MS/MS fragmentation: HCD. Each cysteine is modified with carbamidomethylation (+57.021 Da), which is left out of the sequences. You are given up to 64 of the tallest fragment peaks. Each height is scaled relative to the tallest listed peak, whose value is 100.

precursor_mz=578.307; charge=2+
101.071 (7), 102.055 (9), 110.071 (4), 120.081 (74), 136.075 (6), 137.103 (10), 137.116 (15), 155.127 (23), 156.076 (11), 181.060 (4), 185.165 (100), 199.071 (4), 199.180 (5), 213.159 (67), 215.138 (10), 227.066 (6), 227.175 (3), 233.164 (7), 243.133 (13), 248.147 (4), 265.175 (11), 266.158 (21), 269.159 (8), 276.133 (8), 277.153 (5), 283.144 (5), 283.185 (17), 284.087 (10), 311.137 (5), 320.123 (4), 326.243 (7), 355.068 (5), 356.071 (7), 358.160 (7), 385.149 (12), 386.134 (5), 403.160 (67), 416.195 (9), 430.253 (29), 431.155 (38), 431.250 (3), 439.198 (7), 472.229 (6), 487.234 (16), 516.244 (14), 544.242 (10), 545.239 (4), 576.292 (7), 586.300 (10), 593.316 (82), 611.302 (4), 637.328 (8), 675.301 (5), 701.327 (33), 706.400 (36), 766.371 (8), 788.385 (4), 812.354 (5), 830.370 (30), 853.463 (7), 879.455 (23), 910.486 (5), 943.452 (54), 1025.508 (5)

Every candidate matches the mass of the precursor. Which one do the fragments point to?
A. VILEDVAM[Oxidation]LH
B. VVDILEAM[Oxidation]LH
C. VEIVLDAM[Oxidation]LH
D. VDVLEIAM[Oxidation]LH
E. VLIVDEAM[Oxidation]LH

Result: A, VILEDVAM[Oxidation]LH.

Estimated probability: 0.99
Ion assignments: 185.165: a2, 213.159: b2, 943.452: y8, 701.327: y6, 830.370: y7, 879.455: y8-64, 487.234: y4, 156.076: y1, 586.300: y5, 416.195: y3, 102.055: immonium E, 766.371: y7-64, 637.328: y6-64, 269.159: y2, 358.160: int. LED, 326.243: b3, 472.229: y8^2, 812.354: y7-18, 110.071: immonium H